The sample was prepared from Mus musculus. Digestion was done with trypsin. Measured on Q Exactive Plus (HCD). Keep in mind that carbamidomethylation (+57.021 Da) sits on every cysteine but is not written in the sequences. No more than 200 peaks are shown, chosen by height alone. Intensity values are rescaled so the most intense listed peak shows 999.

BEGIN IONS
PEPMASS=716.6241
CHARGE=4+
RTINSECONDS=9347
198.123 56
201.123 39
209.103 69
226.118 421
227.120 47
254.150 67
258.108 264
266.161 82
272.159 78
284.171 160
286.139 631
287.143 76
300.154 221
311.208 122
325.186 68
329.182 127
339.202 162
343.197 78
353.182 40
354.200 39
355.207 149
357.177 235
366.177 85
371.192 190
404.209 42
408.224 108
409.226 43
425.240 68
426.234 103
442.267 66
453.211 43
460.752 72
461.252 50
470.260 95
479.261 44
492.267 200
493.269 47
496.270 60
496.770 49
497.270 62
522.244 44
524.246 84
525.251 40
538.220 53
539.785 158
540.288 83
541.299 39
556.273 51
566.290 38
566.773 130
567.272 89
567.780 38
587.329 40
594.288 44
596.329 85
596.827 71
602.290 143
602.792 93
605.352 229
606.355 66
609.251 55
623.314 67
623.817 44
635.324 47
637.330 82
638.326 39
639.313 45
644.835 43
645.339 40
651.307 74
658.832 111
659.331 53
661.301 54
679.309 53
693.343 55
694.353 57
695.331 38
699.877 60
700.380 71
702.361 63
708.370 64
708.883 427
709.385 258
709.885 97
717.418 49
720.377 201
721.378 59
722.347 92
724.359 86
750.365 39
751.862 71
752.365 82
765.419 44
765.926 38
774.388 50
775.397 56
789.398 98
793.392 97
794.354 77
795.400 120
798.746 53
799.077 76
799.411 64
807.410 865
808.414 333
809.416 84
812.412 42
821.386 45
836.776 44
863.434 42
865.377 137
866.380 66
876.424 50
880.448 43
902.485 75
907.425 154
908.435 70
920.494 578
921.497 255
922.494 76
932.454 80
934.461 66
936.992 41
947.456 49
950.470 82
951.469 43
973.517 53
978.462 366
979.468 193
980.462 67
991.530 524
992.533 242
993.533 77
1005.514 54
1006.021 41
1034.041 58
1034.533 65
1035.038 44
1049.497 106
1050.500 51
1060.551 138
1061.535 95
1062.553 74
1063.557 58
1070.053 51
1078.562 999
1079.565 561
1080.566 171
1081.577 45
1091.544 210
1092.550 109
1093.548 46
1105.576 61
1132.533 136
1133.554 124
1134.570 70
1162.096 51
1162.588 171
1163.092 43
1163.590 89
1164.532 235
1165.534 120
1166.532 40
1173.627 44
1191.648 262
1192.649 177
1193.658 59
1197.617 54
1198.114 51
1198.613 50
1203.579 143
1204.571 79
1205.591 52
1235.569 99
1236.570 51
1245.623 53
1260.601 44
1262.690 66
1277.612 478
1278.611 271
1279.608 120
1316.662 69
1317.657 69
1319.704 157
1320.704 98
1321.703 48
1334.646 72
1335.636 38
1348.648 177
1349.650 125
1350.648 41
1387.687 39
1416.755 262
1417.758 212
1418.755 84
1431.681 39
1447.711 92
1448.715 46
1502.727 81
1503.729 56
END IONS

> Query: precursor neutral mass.
2862.467 Da, calculated as (m/z − 1.00728) × 4.

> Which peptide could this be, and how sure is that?
VADALANAAGHLDDLPGALSALSDLHAHK (0.99)

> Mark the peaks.
y2 (284.171), y3 (355.207), y4 (492.267), y5 (605.352), y6 (720.377), y7 (807.410), y7^2 (404.209), y8 (920.494), y8^2 (460.752), y9 (991.530), y9^2 (496.270), y10 (1078.562), y10^2 (539.785), y11 (1191.648), y11^2 (596.329), y12 (1262.690), y13 (1319.704), y14 (1416.755), y14^2 (708.883), y15^2 (765.419), y17^2 (880.448), y19^2 (1005.514), y20^2 (1034.041), y23^2 (1162.096), y24^2 (1197.617), y24^3 (798.746), y26^4 (645.339), b3 (286.139), b4 (357.177), b5 (470.260), b6 (541.299), b15 (1447.711), b15^2 (724.359), y2-H2O (266.161), y6-H2O (702.361), y7-H2O (789.398), y8-H2O (902.485), y9-H2O (973.517), y10-H2O (1060.551), y10-NH3 (1061.535), y11-H2O (1173.627), y14-H2O^2 (699.877), b7-H2O (637.330), b8-H2O (708.370), a4 (329.182), a5 (442.267), int LS (201.123), int HA (209.103), int PGA (226.118), int ALS-H2O (254.150), int ADA (258.108), int ALS (272.159), int DAL (300.154), int LPGA (339.202), int ALSA (343.197), int HLD (366.177), int ADAL (371.192), int PGALS (426.234), int SDLH (453.211), int PGALSA (497.270), int PGA iso1 (227.120), b3 iso1 (287.143), y8^2 iso1 (461.252), y4 iso1 (493.269), y9^2 iso1 (496.770), y10^2 iso1 (540.288), y11^2 iso1 (596.827), y5 iso1 (606.355), y14-H2O^2 iso1 (700.380), y14^2 iso1 (709.385), y14^2 iso2 (709.885), y6 iso1 (721.378), y15^2 iso1 (765.926), y24^3 iso1 (799.077), y24^3 iso2 (799.411), y7 iso1 (808.414), y7 iso2 (809.416), y8 iso1 (921.497), y8 iso2 (922.494), y9 iso1 (992.533), y9 iso2 (993.533), y19^2 iso1 (1006.021), y10 iso1 (1079.565), y10 iso2 (1080.566), y10 iso3 (1081.577), y11 iso1 (1192.649), y11 iso2 (1193.658), y24^2 iso1 (1198.114), y24^2 iso2 (1198.613), y13 iso1 (1320.704), y13 iso2 (1321.703), y14 iso1 (1417.758), y14 iso2 (1418.755), b15 iso1 (1448.715)